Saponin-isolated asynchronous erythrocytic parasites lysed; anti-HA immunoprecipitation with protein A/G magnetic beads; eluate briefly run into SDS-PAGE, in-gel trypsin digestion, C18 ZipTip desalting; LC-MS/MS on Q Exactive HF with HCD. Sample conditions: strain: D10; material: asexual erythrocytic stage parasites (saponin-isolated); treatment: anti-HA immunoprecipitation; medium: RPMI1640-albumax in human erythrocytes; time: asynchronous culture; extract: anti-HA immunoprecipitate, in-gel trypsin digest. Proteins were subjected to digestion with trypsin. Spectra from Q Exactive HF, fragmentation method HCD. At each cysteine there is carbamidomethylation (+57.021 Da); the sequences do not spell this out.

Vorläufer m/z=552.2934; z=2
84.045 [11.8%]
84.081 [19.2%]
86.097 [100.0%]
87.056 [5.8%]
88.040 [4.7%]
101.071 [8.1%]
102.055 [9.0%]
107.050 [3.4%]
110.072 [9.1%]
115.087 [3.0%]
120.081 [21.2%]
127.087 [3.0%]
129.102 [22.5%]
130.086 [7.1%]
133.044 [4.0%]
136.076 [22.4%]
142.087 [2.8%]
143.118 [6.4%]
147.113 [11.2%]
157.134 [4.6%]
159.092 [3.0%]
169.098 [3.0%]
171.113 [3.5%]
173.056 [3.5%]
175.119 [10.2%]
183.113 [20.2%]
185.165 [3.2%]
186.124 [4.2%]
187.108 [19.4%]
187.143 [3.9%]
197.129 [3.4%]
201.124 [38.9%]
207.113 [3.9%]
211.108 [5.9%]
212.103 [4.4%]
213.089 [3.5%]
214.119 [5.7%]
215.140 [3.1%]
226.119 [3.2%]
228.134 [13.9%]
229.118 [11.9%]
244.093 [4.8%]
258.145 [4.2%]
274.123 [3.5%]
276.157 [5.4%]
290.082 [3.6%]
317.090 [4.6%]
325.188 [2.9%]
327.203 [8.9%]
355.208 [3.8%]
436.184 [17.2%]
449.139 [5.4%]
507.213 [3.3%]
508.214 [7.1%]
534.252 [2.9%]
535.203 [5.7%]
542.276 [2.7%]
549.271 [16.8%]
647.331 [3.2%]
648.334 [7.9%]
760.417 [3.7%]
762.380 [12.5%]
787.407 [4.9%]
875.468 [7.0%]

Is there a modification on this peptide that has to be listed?
No, none.

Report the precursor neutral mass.
1102.572 Da = 2 × (m/z − 1.00728).

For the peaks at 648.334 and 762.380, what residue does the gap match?
A residue mass of 114.043, that of asparagine (N), matches the observed gap of 114.046.

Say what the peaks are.
y1 (147.113) | y2 (276.157) | y3 (436.184) | y4 (549.271) | y5 (648.334) | y6 (762.380) | y7 (875.468) | b2 (229.118) | y1-H2O (129.102) | y1-NH3 (130.086) | y2-H2O (258.145) | b2-H2O (211.108) | a1 (102.055) | a2 (201.124) | internal NV-CO (186.124) | internal NV (214.119) | internal IN (228.134) | internal LC (274.123) | internal CE (290.082) | internal VIN (327.203) | immonium E-H2O (84.045) | immonium K-NH3 (84.081) | immonium L/I (86.097) | immonium N (87.056) | immonium C(cam) (133.044)

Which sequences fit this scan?
EVINVLCEK
Est. probability: 0.99

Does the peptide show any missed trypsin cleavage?
None were missed.

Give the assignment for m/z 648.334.
The signal at m/z 648.334 is annotated y5: the last 5 residues (VLCEK), charge 1+.